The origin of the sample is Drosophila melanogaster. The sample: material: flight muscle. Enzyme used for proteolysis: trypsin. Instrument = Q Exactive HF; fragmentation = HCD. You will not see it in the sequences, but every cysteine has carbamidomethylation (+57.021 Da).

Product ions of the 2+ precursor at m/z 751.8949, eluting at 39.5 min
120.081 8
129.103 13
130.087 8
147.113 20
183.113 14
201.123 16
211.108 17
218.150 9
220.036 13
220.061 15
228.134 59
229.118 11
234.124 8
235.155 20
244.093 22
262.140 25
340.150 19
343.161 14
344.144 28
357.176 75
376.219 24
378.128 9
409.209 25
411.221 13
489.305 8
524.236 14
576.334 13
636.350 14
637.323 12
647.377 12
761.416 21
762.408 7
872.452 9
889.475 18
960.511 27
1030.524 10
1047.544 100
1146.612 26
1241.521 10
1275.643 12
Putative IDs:
* LNEVSAQNASISAAK | 99%
Modified residues: none; Monoisotopic mass: 1501.7736 Da; Backbone bonds with an ion: 12 of 14; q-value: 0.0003; Measured neutral mass: 1501.775 Da; Termini: one end was not made by the enzyme
Fragment assignments: y(1)-H2O 129.103; y(1)-NH3 130.087; y(1) 147.113; y(2)-NH3 201.123; b(2)-NH3 211.108; y(2) 218.150; b(2) 228.134; int(EV) 229.118; int(NE) 244.093; b(3)-NH3 340.150; int(NEV) 343.161; b(3) 357.176; y(4) 376.219; y(5) 489.305; y(6) 576.334; y(7) 647.377; y(8) 761.416; y(9)-NH3 872.452; y(9) 889.475; y(10) 960.511; y(11)-NH3 1030.524; y(11) 1047.544; y(12) 1146.612; y(13) 1275.643